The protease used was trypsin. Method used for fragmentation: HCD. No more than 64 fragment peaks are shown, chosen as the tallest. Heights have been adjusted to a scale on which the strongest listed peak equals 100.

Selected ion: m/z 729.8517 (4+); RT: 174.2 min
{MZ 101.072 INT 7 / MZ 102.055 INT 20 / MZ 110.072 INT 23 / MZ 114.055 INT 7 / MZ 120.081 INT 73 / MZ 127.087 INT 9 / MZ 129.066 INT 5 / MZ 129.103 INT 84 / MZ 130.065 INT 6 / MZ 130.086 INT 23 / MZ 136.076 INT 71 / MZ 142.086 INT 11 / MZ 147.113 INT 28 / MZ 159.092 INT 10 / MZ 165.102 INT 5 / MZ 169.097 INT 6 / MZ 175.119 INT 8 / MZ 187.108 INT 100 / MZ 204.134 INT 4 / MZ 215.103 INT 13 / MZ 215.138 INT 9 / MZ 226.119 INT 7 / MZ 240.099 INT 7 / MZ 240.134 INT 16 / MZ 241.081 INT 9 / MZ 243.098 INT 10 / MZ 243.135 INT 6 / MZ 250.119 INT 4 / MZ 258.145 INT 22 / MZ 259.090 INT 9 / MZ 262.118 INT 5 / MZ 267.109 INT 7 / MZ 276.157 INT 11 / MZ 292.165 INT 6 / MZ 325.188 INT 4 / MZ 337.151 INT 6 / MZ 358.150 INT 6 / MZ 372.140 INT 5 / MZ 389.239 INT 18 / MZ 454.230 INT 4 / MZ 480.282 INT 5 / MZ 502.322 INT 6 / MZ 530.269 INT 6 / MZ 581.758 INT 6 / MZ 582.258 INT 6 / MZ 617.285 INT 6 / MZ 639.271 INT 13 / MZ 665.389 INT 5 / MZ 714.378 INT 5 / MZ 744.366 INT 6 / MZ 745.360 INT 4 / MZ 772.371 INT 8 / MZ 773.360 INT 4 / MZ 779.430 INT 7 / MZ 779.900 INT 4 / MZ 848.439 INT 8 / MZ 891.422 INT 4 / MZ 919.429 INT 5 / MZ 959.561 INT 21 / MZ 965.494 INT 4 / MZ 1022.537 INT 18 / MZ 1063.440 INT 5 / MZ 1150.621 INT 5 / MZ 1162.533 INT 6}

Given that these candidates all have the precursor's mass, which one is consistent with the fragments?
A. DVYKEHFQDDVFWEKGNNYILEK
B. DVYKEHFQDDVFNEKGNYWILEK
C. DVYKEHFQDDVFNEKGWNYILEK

Answer: C
Count the b and y ions that match: 12 for A, 13 for B and 15 for C.

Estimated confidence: confident, 99%
Marked peaks: 101.072 [immonium Q] | 102.055 [immonium E] | 110.072 [immonium H] | 120.081 [immonium F] | 129.103 [y1-H2O] | 130.065 [y2-NH3++] | 130.086 [y1-NH3] | 136.076 [immonium Y] | 147.113 [y1] | 159.092 [immonium W] | 187.108 [a2] | 215.103 [b2] | 215.138 [LE-CO internal] | 243.135 [LE internal] | 258.145 [y2-H2O] | 262.118 [FN internal] | 267.109 [EH internal] | 276.157 [y2] | 292.165 [YK internal] | 358.150 [GWN internal] | 389.239 [y3] | 502.322 [y4] | 581.758 [b9++] | 582.258 [b9++ isotope] | 617.285 [b5-H2O] | 639.271 [b10++] | 665.389 [y5] | 744.366 [a6] | 772.371 [b6] | 779.430 [y6] | 919.429 [b7] | 965.494 [y7] | 1022.537 [y8] | 1150.621 [y9] | 1162.533 [b9]